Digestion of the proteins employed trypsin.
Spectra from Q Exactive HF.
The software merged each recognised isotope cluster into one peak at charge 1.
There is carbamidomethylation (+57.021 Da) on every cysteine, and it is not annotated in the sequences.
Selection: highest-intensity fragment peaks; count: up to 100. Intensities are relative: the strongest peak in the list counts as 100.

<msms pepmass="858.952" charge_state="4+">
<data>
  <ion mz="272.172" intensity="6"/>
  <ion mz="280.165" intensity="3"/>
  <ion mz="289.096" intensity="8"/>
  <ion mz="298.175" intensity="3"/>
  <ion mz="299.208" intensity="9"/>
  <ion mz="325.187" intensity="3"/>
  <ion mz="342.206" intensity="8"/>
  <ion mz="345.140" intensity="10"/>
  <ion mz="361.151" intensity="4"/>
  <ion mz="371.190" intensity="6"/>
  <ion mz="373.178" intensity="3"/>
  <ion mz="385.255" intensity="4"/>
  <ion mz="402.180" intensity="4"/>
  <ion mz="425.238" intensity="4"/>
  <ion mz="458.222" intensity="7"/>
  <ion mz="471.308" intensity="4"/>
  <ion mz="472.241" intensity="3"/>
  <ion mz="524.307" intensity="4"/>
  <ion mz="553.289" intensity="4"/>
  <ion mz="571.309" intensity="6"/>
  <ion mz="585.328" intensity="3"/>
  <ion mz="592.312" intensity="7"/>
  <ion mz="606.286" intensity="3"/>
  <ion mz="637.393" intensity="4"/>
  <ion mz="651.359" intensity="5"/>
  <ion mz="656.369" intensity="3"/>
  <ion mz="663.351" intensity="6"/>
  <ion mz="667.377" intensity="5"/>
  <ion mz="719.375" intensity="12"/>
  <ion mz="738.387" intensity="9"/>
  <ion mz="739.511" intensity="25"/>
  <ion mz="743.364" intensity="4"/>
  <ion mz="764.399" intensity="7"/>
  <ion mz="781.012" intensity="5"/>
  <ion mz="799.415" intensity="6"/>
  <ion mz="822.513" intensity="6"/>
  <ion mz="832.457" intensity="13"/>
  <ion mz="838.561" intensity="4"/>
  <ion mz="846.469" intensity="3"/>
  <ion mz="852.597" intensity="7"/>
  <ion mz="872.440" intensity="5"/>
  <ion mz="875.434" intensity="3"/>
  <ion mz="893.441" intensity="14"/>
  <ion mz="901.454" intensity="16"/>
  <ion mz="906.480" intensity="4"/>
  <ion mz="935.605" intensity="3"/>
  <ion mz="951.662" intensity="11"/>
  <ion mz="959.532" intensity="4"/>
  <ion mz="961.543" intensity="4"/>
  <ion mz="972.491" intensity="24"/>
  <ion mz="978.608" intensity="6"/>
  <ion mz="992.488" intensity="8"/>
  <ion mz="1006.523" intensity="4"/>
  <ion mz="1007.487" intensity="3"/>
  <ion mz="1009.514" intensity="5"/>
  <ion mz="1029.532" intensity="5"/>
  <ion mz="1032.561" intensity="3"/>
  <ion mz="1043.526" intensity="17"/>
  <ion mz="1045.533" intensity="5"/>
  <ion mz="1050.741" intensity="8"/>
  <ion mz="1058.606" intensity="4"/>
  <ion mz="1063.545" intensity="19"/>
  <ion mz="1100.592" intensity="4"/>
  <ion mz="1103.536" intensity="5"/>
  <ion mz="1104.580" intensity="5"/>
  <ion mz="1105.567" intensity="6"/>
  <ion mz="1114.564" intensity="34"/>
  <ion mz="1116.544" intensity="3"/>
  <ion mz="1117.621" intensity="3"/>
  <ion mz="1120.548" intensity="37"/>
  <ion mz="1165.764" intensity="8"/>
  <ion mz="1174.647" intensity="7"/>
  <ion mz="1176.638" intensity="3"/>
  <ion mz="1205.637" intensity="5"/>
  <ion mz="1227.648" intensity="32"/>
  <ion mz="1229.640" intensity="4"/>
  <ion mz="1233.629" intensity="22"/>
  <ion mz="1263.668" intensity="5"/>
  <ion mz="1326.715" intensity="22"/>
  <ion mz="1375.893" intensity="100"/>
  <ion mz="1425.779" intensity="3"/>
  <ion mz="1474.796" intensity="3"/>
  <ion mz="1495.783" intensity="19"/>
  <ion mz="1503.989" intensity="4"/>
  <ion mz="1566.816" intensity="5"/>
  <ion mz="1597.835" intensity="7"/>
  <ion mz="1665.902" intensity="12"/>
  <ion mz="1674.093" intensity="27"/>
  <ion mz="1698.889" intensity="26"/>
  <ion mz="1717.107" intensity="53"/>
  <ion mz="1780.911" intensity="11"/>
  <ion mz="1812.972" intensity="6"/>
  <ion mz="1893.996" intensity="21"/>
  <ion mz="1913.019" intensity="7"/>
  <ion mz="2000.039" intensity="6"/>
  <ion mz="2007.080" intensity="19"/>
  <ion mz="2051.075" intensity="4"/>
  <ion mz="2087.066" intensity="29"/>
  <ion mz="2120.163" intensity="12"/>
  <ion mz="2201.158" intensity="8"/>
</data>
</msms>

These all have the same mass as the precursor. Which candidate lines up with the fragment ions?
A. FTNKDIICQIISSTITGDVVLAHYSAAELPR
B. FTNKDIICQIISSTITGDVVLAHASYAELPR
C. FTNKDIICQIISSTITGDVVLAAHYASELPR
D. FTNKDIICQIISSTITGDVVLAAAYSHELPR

FTNKDIICQIISSTITGDVVLAAAYSHELPR, choice D. In terms of matched b and y ions, the counts are 23 for A, 22 for B, 22 for C and 25 for D.

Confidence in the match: very strong, 99%
Fragment assignments:
y2	272.172
int GDVV	371.190
y3	385.255
int ICQ	402.180
b5	606.286
y5	651.359
b6	719.375
y6	738.387
y15 2+	799.415
b7	832.457
y7	901.454
y17 2+	906.480
y8	972.491
b8	992.488
y9	1043.526
b19-NH3 2+	1045.533
y21 2+	1100.592
y10	1114.564
b9	1120.548
a10	1205.637
y11	1227.648
b10	1233.629
y12	1326.715
y13	1425.779
y15	1597.835
y16	1698.889
y18	1913.019
y19	2000.039
y20	2087.066